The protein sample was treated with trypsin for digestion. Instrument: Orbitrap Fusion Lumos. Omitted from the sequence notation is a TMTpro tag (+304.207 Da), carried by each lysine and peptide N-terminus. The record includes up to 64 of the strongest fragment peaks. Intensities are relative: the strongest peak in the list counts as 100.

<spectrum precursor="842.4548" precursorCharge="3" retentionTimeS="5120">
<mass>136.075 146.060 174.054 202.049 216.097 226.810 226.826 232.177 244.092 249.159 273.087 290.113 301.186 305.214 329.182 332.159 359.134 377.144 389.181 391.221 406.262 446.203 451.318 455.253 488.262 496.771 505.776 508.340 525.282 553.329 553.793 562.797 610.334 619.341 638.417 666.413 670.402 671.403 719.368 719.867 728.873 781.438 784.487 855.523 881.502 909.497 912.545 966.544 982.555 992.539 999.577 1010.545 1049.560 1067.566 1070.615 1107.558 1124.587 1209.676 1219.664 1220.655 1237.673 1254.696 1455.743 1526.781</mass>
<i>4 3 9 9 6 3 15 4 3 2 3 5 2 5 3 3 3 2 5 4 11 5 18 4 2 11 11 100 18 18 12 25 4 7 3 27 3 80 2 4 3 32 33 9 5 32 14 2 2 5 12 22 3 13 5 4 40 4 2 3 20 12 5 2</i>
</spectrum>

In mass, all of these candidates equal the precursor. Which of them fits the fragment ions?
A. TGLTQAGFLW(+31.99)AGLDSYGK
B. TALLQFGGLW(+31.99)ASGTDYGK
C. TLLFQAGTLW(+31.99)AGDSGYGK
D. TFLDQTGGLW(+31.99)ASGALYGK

TFLDQTGGLW(+31.99)ASGALYGK, listed as D. Matched b and y fragment ions: 4 for A, 4 for B, 4 for C and 19 for D.

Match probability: 0.90
Peak labels:
451.318: y1
508.340: y2
671.403: y3
784.487: y4
855.523: y5
912.545: y6
999.577: y7
1070.615: y8
406.262: b1
553.329: b2
666.413: b3
781.438: b4
909.497: b5
1010.545: b6
1067.566: b7
1124.587: b8
1237.673: b9
1455.743: b10
1526.781: b11
982.555: y7-NH3
992.539: b6-H2O
1049.560: b7-H2O
1107.558: b8-NH3
1219.664: b9-H2O
1220.655: b9-NH3
638.417: a3
881.502: a5
1209.676: a9
216.097: TGG internal
244.092: DQ internal
290.113: W(+31.99)A internal
329.182: TGGL internal
332.159: LW(+31.99) internal
359.134: W(+31.99)AS-H2O internal
377.144: W(+31.99)AS internal
389.181: GLW(+31.99) internal
446.203: GGLW(+31.99) internal
136.075: Y immonium
305.214: cleaved tag